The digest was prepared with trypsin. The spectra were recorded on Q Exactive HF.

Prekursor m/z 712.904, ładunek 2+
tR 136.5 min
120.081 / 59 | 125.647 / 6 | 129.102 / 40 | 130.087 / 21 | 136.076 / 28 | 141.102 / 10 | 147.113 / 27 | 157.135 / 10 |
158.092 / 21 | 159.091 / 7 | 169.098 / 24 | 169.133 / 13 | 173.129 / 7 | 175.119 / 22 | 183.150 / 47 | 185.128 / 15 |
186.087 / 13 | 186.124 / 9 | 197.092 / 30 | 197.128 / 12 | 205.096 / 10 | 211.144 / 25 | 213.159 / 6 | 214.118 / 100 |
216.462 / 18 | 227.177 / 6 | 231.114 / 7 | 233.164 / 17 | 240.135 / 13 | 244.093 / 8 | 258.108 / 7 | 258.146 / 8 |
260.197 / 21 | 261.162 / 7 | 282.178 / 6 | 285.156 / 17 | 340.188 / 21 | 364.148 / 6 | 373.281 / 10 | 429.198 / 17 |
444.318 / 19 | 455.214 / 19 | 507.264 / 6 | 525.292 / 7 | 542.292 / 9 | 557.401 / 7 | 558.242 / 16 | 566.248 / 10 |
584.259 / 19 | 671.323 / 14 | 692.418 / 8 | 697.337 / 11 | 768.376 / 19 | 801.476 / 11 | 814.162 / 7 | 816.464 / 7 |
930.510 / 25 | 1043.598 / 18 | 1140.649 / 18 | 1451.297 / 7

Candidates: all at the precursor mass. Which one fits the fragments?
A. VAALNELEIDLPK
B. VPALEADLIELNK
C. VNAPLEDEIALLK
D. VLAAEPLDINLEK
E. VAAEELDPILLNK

Best fit: C

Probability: 0.99
Ion assignments:
y1 +K	147.11
y2 +L	260.20
y3 +L	373.28
y4 +A	444.32
y5 +I	557.40
y7 +DE	801.48
y8 +E	930.51
y9 +L	1043.60
y10 +P	1140.65
b2 +VN	214.12
b3 +A	285.16
y1-H2O	129.10
y1-NH3	130.09
b2-NH3	197.09
a2	186.12
int. PLE	340.19
int. DEIA	429.20
int. PLED	455.21
int. PLEDE	584.26
int. PLEDEI	697.34